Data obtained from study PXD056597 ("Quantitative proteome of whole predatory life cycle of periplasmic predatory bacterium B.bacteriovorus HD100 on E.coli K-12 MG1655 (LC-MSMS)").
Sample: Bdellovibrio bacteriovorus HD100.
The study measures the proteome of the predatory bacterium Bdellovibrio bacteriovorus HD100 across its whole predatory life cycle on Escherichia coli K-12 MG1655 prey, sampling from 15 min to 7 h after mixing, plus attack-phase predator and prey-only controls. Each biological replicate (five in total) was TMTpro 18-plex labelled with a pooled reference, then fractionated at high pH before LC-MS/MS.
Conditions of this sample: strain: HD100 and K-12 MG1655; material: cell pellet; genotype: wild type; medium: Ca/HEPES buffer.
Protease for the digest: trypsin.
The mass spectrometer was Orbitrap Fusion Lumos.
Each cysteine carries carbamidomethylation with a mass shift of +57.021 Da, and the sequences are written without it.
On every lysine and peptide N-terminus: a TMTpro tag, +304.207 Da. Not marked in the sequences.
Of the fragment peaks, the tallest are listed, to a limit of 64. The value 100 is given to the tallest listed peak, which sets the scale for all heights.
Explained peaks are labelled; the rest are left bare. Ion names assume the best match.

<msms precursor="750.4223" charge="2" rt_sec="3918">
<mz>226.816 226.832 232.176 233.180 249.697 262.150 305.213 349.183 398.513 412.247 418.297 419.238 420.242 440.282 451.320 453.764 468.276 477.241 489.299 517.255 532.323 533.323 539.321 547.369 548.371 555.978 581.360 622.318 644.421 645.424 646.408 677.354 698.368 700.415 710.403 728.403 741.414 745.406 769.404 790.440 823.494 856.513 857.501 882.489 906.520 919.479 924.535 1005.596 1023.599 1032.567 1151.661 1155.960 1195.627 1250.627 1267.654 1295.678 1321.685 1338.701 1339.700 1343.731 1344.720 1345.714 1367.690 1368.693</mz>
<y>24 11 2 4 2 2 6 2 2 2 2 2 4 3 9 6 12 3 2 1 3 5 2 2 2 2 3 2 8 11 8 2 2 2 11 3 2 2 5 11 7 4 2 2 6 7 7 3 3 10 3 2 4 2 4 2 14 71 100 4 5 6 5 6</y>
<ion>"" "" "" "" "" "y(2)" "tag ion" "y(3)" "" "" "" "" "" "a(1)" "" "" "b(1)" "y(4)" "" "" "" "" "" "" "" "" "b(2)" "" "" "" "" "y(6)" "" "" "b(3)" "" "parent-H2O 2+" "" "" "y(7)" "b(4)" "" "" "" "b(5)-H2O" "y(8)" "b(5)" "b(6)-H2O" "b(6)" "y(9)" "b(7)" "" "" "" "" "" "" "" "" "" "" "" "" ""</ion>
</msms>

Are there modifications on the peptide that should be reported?
No, none to report.

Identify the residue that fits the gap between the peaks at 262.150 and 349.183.
Here the gap is 87.033, a match for serine (S) with its residue mass of 87.032.

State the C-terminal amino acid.
Arginine (R)

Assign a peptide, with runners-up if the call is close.
YLELTVQSSR
Estimated confidence: secure, 99%

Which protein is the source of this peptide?
Bdellovibrio beta-sandwich domain-containing protein (Bd1044, Q6MP24), residues 88 to 97.